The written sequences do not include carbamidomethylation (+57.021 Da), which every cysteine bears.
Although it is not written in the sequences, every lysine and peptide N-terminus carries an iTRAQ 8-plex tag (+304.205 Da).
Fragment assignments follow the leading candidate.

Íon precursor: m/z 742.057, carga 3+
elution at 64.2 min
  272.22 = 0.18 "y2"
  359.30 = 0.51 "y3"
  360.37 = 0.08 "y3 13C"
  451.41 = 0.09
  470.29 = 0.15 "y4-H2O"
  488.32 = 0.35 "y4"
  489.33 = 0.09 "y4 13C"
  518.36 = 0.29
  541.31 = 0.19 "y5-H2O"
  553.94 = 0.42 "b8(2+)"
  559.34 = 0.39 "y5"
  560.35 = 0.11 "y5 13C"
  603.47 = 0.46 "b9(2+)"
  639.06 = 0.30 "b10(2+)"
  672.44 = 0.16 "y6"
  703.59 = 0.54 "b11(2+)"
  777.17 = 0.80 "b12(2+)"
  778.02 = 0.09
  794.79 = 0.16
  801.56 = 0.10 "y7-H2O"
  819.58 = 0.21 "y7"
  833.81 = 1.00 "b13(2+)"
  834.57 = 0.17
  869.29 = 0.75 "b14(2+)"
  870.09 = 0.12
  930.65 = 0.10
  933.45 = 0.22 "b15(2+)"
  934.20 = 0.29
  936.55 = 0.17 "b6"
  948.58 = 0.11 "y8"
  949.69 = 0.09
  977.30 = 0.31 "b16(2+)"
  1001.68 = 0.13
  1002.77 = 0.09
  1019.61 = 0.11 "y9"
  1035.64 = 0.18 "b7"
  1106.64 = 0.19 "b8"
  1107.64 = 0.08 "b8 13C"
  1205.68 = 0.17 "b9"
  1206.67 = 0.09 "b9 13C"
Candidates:
- LTCEGAVAVAEFIAESPR: near certain, 99%
Chemical formula: C90[13C]7H158N25[15N]O31S; Theoretical neutral mass: 2223.1512 Da; Cleavages seen: 11 of 17; Order taken from the database: L1-A6, P17-R18

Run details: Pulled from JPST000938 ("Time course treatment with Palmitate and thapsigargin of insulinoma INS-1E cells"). The sample analysed here came from Rattus rattus. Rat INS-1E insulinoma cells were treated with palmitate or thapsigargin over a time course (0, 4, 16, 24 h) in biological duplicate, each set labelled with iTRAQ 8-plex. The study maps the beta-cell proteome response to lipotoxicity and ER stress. Sample conditions: material: INS-1E insulinoma cells; strain: INS-1E. The peptides come from proteins digested with trypsin. MS2 spectra: CID, acquired on LTQ Orbitrap Velos. The fragment scans are low resolution (about ±0.5 m/z).